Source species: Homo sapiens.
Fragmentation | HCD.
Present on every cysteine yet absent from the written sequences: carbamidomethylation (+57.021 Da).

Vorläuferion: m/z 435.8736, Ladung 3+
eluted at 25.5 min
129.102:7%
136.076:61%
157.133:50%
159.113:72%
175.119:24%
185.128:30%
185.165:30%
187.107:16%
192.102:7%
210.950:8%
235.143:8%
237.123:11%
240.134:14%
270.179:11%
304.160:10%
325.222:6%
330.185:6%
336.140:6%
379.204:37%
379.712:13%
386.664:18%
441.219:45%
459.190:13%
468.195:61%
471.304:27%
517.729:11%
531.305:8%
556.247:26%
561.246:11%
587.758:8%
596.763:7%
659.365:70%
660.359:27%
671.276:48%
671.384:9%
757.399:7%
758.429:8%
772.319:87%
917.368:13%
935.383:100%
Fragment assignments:
175.119	y1
304.160	y2
441.219	y3
556.247	y4
671.276	y5
336.140	y5++
772.319	y6
386.664	y6++
935.383	y7
468.195	y7++
517.729	y8++
561.246	y9++
596.763	y10++
185.128	b2
917.368	y7-H2O
459.190	y7-H2O++
587.758	y10-H2O++
157.133	a2
159.113	internal-SV-CO
187.107	internal-SV
136.076	Y immonium
Peptide call: LASVYTDDHER (very strong, 99%)
PTMs: none; Explained intensity: 70%; Bonds covered: 10 of 10; Source protein: Chromaffin granule amine transporter (SLC18A1, P54219); Protein positions: 215-225; Protein's organism: Homo sapiens; Neutral mass: 1304.599 Da